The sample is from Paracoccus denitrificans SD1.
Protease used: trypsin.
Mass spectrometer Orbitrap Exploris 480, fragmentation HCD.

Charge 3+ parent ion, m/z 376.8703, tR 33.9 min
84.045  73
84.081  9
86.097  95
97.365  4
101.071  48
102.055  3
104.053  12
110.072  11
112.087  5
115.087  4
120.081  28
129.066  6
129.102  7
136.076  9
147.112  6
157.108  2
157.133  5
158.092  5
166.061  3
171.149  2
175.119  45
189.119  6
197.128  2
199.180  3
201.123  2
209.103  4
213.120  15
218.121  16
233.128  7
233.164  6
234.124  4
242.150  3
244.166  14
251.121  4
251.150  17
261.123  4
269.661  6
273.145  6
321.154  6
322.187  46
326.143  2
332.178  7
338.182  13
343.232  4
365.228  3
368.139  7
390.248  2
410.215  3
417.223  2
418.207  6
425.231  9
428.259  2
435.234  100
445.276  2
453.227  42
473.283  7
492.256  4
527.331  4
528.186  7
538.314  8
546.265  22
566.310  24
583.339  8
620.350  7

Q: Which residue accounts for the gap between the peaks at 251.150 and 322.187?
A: The residue mass of alanine (A) is 71.037, which matches the gap of 71.037.

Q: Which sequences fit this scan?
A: {"LHAMLQPYR": "99%"}

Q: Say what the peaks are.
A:
* 435.234 = y3
* 86.097 = L/I immonium
* 84.045 = Q-NH3 immonium
* 101.071 = Q immonium
* 322.187 = b3
* 175.119 = y1
* 453.227 = b4
* 566.310 = b5
* 546.265 = y4-NH3
* 251.150 = b2
* 218.121 = y3²⁺
* 338.182 = y2
* 104.053 = M immonium
* 110.072 = H immonium
* 425.231 = a4
* 136.076 = Y immonium
* 538.314 = a5
* 233.128 = int. PY-CO
* 321.154 = y2-NH3
* 418.207 = y3-NH3
* 112.087 = R-NH3 immonium
* 158.092 = y1-NH3
* 261.123 = int. PY
* 209.103 = int. HA
* 242.150 = int. LQ
* 417.223 = y3-H2O
* 157.108 = y1-H2O

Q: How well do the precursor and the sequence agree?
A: -1.7 ppm, based on a calculated m/z of 376.8709.

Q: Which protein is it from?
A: Transcriptional regulator, GntR family (Pden_1722, A1B2S5), residues 152 to 160.

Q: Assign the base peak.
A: Peak at m/z 435.234, assigned y3: the last 3 residues (PYR), charge 1+.

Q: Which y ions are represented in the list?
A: y1, y2 and y3.